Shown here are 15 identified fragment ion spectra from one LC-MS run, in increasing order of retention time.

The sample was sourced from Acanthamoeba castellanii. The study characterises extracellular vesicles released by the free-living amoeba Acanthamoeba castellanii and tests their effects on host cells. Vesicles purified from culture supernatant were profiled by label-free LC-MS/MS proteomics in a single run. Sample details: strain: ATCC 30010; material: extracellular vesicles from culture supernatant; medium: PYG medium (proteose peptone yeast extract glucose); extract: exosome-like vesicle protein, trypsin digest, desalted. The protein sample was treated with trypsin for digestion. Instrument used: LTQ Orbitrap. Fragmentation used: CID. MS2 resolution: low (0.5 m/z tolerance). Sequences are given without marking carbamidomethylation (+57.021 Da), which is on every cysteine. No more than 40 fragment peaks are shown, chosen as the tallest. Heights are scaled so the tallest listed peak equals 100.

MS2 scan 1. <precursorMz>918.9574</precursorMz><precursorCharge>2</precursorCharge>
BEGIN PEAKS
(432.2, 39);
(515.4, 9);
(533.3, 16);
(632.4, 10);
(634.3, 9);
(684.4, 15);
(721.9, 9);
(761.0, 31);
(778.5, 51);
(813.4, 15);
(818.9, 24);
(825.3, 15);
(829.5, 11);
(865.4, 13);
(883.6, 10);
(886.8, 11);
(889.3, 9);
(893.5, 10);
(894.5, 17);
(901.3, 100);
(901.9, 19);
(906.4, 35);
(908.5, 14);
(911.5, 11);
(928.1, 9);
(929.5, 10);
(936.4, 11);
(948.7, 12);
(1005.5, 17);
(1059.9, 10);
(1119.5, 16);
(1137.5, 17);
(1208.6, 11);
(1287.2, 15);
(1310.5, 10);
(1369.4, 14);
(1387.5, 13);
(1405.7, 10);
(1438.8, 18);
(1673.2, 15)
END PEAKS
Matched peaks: 432.2 (y4); 533.3 (y5); 634.3 (y6); 778.5 (y8); 1137.5 (y11); 1208.6 (y12); 1438.8 (y14); 818.9 (y16++); 1405.7 (b14); 515.4 (y5-H2O); 889.3 (y9-H2O); 1119.5 (y11-H2O)
Candidates, best first:
1. VTVVETATEEGSTTPTSK (0.90)
Formula: C76H129N19O33; Matched intensity: 32%; Backbone bonds with an ion: 8 of 17; Protein's organism: Acanthamoeba castellanii; Observed mass: 1835.900 Da; Stretches of unproven order: V1-T2, E5-T6, T8-E10, G11-S12, P15-K18

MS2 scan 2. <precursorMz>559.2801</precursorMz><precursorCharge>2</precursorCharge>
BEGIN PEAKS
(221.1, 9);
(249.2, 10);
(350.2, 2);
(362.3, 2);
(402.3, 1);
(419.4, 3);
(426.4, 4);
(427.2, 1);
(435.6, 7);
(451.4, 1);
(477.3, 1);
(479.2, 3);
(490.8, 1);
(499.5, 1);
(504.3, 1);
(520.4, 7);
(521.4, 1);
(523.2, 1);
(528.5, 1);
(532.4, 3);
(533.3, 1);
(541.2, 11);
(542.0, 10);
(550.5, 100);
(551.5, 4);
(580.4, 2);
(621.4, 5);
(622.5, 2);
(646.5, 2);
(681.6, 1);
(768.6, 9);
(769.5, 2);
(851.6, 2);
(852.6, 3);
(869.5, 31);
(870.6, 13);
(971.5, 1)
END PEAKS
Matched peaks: 419.4 (y4); 520.4 (y5); 621.4 (y6); 768.6 (y7); 869.5 (y8); 435.6 (y8++); 249.2 (b2); 350.2 (b3); 971.5 (b9); 852.6 (y8-NH3); 426.4 (y8-H2O++); 479.2 (b4-H2O); 221.1 (a2); 550.5 (parent-H2O++); 521.4 (y5 13C); 622.5 (y6 13C); 769.5 (y7 13C); 870.6 (y8 13C)
Candidates, best first:
1. TFTFTTGTNK (0.99)
Formula: C50H76N12O17; Matched intensity: 82%; Backbone bonds with an ion: 6 of 9; Protein's organism: Acanthamoeba castellanii; Observed mass: 1116.546 Da; Stretches of unproven order: T1-F2, G7-N9

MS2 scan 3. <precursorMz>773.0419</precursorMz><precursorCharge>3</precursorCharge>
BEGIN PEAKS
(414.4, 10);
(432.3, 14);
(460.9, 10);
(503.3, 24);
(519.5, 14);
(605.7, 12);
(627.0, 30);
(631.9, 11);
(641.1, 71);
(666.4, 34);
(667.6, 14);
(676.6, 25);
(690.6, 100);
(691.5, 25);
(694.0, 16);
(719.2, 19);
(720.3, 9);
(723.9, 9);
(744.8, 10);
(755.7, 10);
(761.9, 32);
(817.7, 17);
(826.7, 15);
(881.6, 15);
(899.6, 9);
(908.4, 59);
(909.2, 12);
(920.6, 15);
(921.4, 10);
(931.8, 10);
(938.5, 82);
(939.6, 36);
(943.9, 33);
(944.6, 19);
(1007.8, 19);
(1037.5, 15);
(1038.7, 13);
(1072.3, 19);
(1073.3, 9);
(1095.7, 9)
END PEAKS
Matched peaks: 432.3 (y3); 503.3 (y4); 666.4 (y5); 881.6 (y7); 938.5 (y8); 1037.5 (y9); 519.5 (y9++); 694.0 (y11++); 641.1 (b12++); 690.6 (b13++); 719.2 (b14++); 826.7 (b16++); 908.4 (b17++); 943.9 (b18++); 1007.8 (b19++); 1072.3 (b20++); 631.9 (b12-H2O++); 667.6 (y5 13C); 939.6 (y8 13C)
Candidates, best first:
1. AAVQGHPAAQYWVGSQYAQER (0.99)
Formula: C103H149N31O31; Matched intensity: 66%; Backbone bonds with an ion: 9 of 20; Protein's organism: Acanthamoeba castellanii; Observed mass: 2316.104 Da; Stretches of unproven order: A1-Q10, Y11-W12, S15-Q16

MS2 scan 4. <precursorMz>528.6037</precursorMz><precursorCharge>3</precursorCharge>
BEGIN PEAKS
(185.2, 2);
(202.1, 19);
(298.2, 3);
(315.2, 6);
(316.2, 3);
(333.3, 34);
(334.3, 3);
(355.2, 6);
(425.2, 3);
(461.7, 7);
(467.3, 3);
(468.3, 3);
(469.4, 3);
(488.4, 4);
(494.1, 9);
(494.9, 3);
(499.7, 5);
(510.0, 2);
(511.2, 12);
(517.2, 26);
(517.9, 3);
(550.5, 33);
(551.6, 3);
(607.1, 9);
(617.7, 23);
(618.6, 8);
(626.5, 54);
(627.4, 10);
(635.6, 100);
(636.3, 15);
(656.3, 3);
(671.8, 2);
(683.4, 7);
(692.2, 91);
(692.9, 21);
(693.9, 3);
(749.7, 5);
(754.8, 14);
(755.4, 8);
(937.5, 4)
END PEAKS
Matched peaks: 333.3 (y2); 425.2 (y6++); 550.5 (y8++); 607.1 (y9++); 635.6 (y10++); 692.2 (y11++); 461.7 (y11+++); 499.7 (y12+++); 202.1 (b2); 626.5 (b11++); 185.2 (b2-NH3); 298.2 (b3-NH3); 355.2 (b4-NH3); 467.3 (b5-H2O); 617.7 (b11-H2O++ or b11-NH3++)
Candidates, best first:
1. SNLGLIHYHTDWK (0.99)
Formula: C73H106N20O20; Matched intensity: 69%; Backbone bonds with an ion: 7 of 12; Protein's organism: Acanthamoeba castellanii; Observed mass: 1582.789 Da; Stretches of unproven order: I6-H7, Y8-D11, W12-K13

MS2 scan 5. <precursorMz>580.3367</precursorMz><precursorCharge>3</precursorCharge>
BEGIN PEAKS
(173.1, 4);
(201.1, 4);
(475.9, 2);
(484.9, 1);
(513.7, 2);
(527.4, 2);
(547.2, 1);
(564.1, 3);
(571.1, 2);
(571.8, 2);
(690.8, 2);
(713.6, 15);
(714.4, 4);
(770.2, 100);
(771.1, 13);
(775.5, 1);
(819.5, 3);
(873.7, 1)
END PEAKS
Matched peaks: 713.6 (y13++); 770.2 (y14++); 819.5 (y15++); 201.1 (b2); 173.1 (a2)
Candidates, best first:
1. TVIDNVEGKPVEVVLK (0.90)
Formula: C78H135N19O25; Matched intensity: 77%; Backbone bonds with an ion: 3 of 15; Protein's organism: Acanthamoeba castellanii; Observed mass: 1737.988 Da; Stretches of unproven order: D4-K16

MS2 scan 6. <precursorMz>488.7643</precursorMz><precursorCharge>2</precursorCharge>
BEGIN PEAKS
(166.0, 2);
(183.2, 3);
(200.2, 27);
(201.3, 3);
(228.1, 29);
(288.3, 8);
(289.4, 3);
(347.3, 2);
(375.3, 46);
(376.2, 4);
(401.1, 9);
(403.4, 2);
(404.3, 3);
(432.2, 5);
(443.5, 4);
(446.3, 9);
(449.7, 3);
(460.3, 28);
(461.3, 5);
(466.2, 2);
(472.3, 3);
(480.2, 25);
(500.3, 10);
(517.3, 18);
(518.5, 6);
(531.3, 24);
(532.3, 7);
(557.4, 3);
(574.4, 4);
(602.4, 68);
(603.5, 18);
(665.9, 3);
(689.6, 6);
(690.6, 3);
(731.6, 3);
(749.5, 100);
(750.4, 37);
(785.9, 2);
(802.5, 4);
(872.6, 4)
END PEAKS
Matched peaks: 288.3 (y2); 403.4 (y3); 460.3 (y4); 531.3 (y5); 602.4 (y6); 749.5 (y7); 228.1 (b2); 375.3 (b3); 446.3 (b4); 517.3 (b5); 574.4 (b6); 802.5 (b8); 731.6 (y7-H2O); 500.3 (b5-NH3); 557.4 (b6-NH3); 200.2 (a2); 347.3 (a3); 376.2 (b3 13C); 461.3 (y4 13C); 518.5 (b5 13C); 532.3 (y5 13C); 603.5 (y6 13C); 750.4 (y7 13C)
Candidates, best first:
1. NLFAAGDLR (0.99)
Formula: C43H69N13O13; Matched intensity: 85%; Backbone bonds with an ion: 7 of 8; Protein's organism: Acanthamoeba castellanii; Observed mass: 975.514 Da; Stretches of unproven order: N1-L2

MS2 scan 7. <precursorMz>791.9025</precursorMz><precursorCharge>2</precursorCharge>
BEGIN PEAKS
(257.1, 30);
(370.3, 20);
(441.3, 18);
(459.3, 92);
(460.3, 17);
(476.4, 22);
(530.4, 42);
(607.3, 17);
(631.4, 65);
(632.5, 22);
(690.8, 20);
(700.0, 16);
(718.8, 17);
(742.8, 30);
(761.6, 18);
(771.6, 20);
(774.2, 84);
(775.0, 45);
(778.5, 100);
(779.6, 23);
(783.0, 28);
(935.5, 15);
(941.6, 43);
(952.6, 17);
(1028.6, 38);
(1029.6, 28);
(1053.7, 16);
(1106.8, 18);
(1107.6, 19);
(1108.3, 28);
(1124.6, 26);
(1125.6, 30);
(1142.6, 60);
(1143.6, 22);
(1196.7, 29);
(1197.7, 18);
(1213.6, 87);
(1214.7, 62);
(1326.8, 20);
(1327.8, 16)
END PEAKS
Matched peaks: 459.3 (y4); 530.4 (y5); 631.4 (y6); 778.5 (y7); 941.6 (y8); 1028.6 (y9); 1142.6 (y10); 1213.6 (y11); 607.3 (y11++); 1326.8 (y12); 257.1 (b3); 370.3 (b4); 441.3 (b5); 952.6 (b9); 1053.7 (b10); 1124.6 (b11); 1125.6 (y10-NH3); 1196.7 (y11-NH3); 935.5 (b9-NH3); 1107.6 (b11-NH3); 783.0 (parent-H2O++); 460.3 (y4 13C); 632.5 (y6 13C); 779.6 (y7 13C); 1029.6 (y9 13C); 1143.6 (y10 13C); 1197.7 (y11-NH3 13C); 1214.7 (y11 13C); 1327.8 (y12 13C)
Candidates, best first:
1. NAAIANSYFTAGINR (0.99)
Formula: C69H107N21O22; Matched intensity: 76%; Backbone bonds with an ion: 9 of 14; Protein's organism: Acanthamoeba castellanii; Observed mass: 1581.790 Da; Stretches of unproven order: N1-A3, G12-R15

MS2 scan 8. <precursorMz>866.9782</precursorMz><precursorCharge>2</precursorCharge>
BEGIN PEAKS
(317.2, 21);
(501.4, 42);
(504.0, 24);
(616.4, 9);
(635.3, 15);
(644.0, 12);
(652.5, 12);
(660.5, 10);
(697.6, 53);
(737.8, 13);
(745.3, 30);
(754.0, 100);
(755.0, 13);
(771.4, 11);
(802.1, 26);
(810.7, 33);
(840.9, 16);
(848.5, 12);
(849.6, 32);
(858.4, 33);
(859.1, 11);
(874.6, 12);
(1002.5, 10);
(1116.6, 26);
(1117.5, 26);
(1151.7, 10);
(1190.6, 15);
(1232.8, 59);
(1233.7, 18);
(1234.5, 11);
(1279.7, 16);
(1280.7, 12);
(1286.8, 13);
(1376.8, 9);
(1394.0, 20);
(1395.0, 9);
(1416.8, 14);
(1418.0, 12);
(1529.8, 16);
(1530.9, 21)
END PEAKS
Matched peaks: 317.2 (y3); 501.4 (y5); 616.4 (y6); 745.3 (y7); 874.6 (y8); 1002.5 (y9); 1116.6 (y10); 1279.7 (y11); 697.6 (y12++); 754.0 (y13++); 810.7 (y14++); 1117.5 (b9); 1232.8 (b10); 652.5 (b11++); 1416.8 (b12); 1529.8 (b13); 1286.8 (b11-NH3); 858.4 (parent-H2O++); 1233.7 (b10 13C); 1280.7 (y11 13C)
Candidates, best first:
1. LLLNYNKEEDALLGK (0.99)
Formula: C78H129N19O25; Matched intensity: 65%; Backbone bonds with an ion: 13 of 14; Protein's organism: Acanthamoeba castellanii; Observed mass: 1731.942 Da; Stretches of unproven order: G14-K15

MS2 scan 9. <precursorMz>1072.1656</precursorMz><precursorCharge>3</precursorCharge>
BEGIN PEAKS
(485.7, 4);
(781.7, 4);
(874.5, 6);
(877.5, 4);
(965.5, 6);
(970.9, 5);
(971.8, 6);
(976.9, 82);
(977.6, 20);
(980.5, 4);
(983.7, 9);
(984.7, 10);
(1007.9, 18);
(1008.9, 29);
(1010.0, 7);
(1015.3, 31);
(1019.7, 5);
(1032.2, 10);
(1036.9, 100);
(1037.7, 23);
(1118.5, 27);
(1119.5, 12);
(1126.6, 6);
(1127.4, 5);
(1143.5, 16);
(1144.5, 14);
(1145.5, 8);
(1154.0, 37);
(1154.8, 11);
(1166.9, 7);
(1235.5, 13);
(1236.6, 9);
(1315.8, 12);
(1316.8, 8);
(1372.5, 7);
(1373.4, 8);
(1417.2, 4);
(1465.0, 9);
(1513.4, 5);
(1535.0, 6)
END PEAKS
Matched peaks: 983.7 (y9); 781.7 (y14++); 874.5 (y16++); 1007.9 (y19++); 1036.9 (y20++); 1118.5 (y21++); 1154.0 (y22++); 1235.5 (y23++); 1372.5 (y25++); 976.9 (y27+++); 1015.3 (y28+++); 980.5 (b9); 1143.5 (b10); 1535.0 (b29++); 965.5 (y9-H2O); 1144.5 (b10 13C)
Candidates, best first:
1. TADPSNCYAYGPGLEGADTYQPAHFTIVAK (0.90)
Formula: C143H208N36O47S; Matched intensity: 63%; Backbone bonds with an ion: 12 of 29; Protein's organism: Acanthamoeba castellanii; Observed mass: 3213.475 Da; Stretches of unproven order: T1-A2, P4-S5, N6-C7, P12-L14, E15-G16, A17-Q21, P22-A29

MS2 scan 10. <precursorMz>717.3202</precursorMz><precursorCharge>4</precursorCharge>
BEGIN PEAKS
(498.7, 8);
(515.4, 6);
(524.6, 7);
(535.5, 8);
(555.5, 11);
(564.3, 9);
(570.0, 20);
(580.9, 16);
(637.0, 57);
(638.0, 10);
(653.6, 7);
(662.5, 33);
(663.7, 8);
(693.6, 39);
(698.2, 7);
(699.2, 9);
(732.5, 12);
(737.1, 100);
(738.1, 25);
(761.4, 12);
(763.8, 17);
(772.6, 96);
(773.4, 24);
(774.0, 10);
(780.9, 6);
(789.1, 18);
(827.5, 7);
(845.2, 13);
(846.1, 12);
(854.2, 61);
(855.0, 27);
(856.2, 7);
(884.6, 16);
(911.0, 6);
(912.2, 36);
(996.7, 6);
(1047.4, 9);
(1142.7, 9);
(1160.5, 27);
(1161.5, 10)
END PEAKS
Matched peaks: 996.7 (y8); 498.7 (y8++); 555.5 (y9++); 637.0 (y10++); 693.6 (y11++); 737.1 (y12++); 772.6 (y13++); 515.4 (y13+++); 854.2 (y14++); 570.0 (y14+++); 699.2 (y17+++); 761.4 (y19+++); 827.5 (y21+++); 1047.4 (b10); 1160.5 (b11); 662.5 (b12++); 653.6 (b12-H2O++); 732.5 (b14-H2O++); 1161.5 (b11 13C)
Candidates, best first:
1. TDNGPTGEDCLYASIYLPHSFEHDK (0.99)
Formula: C125H180N32O44S; Matched intensity: 65%; Backbone bonds with an ion: 11 of 24; Protein's organism: Acanthamoeba castellanii; Observed mass: 2865.252 Da; Stretches of unproven order: T1-G4, P5-T6, G7-E8, D9-C10, P18-K25

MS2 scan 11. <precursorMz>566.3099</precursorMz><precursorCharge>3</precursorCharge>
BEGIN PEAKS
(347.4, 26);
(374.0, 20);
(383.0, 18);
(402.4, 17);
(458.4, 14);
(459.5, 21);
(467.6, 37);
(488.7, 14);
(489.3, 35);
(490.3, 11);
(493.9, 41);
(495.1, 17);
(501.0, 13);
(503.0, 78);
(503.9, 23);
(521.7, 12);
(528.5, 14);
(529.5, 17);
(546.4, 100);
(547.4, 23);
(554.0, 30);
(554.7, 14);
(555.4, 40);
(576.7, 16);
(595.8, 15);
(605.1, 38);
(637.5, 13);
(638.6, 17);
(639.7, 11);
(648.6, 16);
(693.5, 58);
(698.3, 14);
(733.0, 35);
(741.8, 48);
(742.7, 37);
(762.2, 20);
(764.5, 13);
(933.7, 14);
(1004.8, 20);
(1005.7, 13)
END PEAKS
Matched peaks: 402.4 (y3); 489.3 (y4); 546.4 (y5); 693.5 (y6); 347.4 (y6++); 764.5 (y7); 383.0 (y7++); 637.5 (b5); 933.7 (b9); 467.6 (b9++); 1004.8 (b10); 503.0 (b10++); 576.7 (b11++); 648.6 (b13++); 698.3 (b14++); 762.2 (b15++); 458.4 (b9-H2O++); 493.9 (b10-H2O++); 547.4 (y5 13C); 1005.7 (b10 13C)
Candidates, best first:
1. KLFTFPAGAAFGSVQR (0.99)
Formula: C80H121N21O20; Matched intensity: 57%; Backbone bonds with an ion: 8 of 15; Protein's organism: Acanthamoeba castellanii; Observed mass: 1695.908 Da; Stretches of unproven order: K1-F5, P6-A9

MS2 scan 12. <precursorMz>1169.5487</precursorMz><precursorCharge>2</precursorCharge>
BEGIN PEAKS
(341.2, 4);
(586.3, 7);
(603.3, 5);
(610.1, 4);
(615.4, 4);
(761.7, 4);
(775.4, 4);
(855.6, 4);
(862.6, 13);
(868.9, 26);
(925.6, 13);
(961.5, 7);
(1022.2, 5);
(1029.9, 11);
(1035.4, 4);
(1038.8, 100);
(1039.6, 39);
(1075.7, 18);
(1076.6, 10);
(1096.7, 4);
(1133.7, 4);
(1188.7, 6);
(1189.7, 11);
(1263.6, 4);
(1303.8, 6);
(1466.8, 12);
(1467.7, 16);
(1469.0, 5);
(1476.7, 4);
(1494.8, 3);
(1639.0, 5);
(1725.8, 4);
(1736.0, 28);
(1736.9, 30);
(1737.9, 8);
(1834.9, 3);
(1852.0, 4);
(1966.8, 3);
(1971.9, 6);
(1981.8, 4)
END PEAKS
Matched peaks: 761.7 (y7); 862.6 (y8); 961.5 (y9); 1075.7 (y10); 1188.7 (y11); 1303.8 (y12); 1466.8 (y13); 1639.0 (y15); 1736.0 (y16); 868.9 (y16++); 925.6 (y17++); 1038.8 (y19++); 603.3 (b5); 1035.4 (b9); 1263.6 (b11); 1476.7 (b13); 1981.8 (b18); 586.3 (b5-NH3); 855.6 (b8-NH3); 1133.7 (b10-NH3); 1029.9 (y19-H2O++ or y19-NH3++); 1076.6 (y10 13C); 1736.9 (y16 13C)
Candidates, best first:
1. FDPENPGDYDINVTFEGAPIK (0.99)
Formula: C106H152N24O36; Matched intensity: 72%; Backbone bonds with an ion: 12 of 20; Protein's organism: Acanthamoeba castellanii; Observed mass: 2337.083 Da; Stretches of unproven order: F1-D2, P3-E4, G7-D8, F15-A18, P19-K21

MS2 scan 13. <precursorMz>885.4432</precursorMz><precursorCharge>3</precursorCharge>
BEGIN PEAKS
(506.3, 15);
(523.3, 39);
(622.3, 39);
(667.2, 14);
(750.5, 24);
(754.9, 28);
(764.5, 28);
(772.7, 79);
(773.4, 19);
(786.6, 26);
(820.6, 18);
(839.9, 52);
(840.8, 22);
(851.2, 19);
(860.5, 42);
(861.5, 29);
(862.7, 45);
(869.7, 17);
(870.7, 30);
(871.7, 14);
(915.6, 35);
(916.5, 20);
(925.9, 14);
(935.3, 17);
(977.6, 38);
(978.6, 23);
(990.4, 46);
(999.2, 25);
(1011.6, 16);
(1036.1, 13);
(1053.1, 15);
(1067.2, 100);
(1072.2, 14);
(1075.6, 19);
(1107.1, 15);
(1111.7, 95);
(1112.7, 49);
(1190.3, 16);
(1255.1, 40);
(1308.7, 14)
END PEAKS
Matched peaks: 523.3 (y4); 622.3 (y5); 750.5 (y6); 977.6 (y8); 772.7 (y13++); 870.7 (y15++); 935.3 (y16++); 999.2 (y17++); 786.6 (b6); 915.6 (b7); 1111.7 (b9); 839.9 (b14++); 506.3 (y4-NH3); 916.5 (b7 13C); 978.6 (y8 13C); 1112.7 (b9 13C)
Candidates, best first:
1. YLFAYQEPVPVEQLVQQVCDTK (0.90)
Formula: C121H184N28O37S; Matched intensity: 50%; Backbone bonds with an ion: 8 of 21; Protein's organism: Acanthamoeba castellanii; Observed mass: 2653.308 Da; Stretches of unproven order: Y1-Y5, P8-V9, P10-L14, V15-Q16, C19-K22

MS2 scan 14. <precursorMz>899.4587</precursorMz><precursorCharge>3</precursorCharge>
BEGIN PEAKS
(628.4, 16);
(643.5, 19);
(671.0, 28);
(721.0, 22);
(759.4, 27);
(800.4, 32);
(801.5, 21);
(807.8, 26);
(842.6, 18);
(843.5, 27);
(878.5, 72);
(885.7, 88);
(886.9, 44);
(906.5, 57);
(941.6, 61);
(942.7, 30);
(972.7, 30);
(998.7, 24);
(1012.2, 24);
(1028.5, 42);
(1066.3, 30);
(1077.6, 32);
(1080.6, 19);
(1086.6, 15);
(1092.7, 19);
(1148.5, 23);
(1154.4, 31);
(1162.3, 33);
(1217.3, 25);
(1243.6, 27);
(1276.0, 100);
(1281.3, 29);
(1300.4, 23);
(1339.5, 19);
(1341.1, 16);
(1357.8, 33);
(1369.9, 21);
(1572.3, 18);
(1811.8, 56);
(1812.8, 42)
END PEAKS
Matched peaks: 628.4 (y6); 885.7 (y8); 998.7 (y9); 807.8 (y15++); 878.5 (y17++); 1162.3 (y24++); 643.5 (b7); 842.6 (b10); 941.6 (b11); 1243.6 (b14); 1357.8 (b16); 906.5 (b20++); 1148.5 (b24++); 1276.0 (b27++); 942.7 (b11 13C)
Candidates, best first:
1. AACAVGIAGAVAACGGPEDIPCILAALK (0.90)
Formula: C115H194N32O36S3; Matched intensity: 48%; Backbone bonds with an ion: 12 of 27; Protein's organism: Acanthamoeba castellanii; Observed mass: 2695.354 Da; Stretches of unproven order: A1-A4, V5-I7, A8-A10, P17-D19, P21-C22, A25-L27

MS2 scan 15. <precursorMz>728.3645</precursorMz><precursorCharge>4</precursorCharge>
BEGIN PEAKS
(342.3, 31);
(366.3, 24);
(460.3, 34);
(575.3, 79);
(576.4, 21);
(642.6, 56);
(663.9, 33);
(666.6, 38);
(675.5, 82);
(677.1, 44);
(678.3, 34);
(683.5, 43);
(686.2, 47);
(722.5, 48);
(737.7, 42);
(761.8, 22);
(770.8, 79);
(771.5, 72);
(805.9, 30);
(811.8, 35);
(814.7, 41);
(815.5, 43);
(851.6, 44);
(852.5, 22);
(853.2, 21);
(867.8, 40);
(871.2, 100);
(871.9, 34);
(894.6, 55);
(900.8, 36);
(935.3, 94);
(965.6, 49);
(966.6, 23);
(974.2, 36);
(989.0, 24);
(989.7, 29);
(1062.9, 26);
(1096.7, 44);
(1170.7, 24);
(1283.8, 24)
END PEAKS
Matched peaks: 460.3 (y4); 575.3 (y5); 722.5 (y6); 851.6 (y7); 965.6 (y8); 770.8 (y12++); 814.7 (y13++); 871.2 (y14++); 935.3 (y15++); 1170.7 (b11); 642.6 (b12++); 686.2 (b13++); 677.1 (b13-H2O++); 1283.8 (b12 or b22++); 576.4 (y5 13C); 852.5 (y7 13C); 966.6 (y8 13C)
Candidates, best first:
1. LVPLDATNAFQLSWEFLNEFDDVAR (0.90)
Formula: C134H196N32O41; Matched intensity: 49%; Backbone bonds with an ion: 9 of 24; Protein's organism: Acanthamoeba castellanii; Observed mass: 2909.429 Da; Stretches of unproven order: L1-F10, W14-L17, D22-R25